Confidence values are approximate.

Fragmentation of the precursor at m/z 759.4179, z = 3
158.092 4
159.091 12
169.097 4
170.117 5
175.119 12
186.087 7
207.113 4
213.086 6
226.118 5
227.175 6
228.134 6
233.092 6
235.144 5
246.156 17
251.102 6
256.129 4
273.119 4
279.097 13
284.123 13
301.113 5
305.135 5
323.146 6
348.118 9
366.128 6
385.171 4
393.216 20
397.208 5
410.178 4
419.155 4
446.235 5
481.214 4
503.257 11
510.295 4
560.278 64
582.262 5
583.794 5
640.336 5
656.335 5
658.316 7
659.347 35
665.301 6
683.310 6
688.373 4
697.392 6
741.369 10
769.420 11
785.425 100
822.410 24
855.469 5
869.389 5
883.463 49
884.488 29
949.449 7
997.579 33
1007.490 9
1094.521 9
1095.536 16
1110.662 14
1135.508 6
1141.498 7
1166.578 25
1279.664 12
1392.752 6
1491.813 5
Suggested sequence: ARIDEGIQPN[Deamidated]AILVPQQGVTR 0.85
PTMs: deamidation on N10
Chemical formula: C98H166N30O32
Calculated monoisotopic mass: 2275.2284 Da
Bonds covered: 8 of 20
Precursor neutral mass: 2275.232 Da
Ion assignments:
158.092 4 y1-NH3
159.091 12 n/a
169.097 4 n/a
170.117 5 n/a
175.119 12 y1
186.087 7 QG internal
207.113 4 n/a
213.086 6 PN[Deamidated] internal
226.118 5 QP internal
227.175 6 IL internal
228.134 6 n/a
233.092 6 n/a
235.144 5 n/a
246.156 17 n/a
251.102 6 n/a
256.129 4 n/a
273.119 4 n/a
279.097 13 n/a
284.123 13 PN[Deamidated]A internal
301.113 5 n/a
305.135 5 n/a
323.146 6 n/a
348.118 9 n/a
366.128 6 n/a
385.171 4 n/a
393.216 20 y7^2
397.208 5 PN[Deamidated]AI internal
410.178 4 n/a
419.155 4 n/a
446.235 5 n/a
481.214 4 n/a
503.257 11 n/a
510.295 4 PN[Deamidated]AIL internal
560.278 64 n/a
582.262 5 n/a
583.794 5 b11^2
640.336 5 b12^2
656.335 5 n/a
658.316 7 n/a
659.347 35 n/a
665.301 6 n/a
683.310 6 n/a
688.373 4 y6
697.392 6 y13^2
741.369 10 n/a
769.420 11 n/a
785.425 100 y7
822.410 24 n/a
855.469 5 a8
869.389 5 n/a
883.463 49 b8
884.488 29 y8
949.449 7 n/a
997.579 33 y9
1007.490 9 n/a
1094.521 9 n/a
1095.536 16 b10
1110.662 14 y10
1135.508 6 n/a
1141.498 7 n/a
1166.578 25 b11
1279.664 12 b12
1392.752 6 b13
1491.813 5 b14

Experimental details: Cleaved with trypsin. The instrument in this experiment was Q Exactive HF; ions were fragmented by HCD.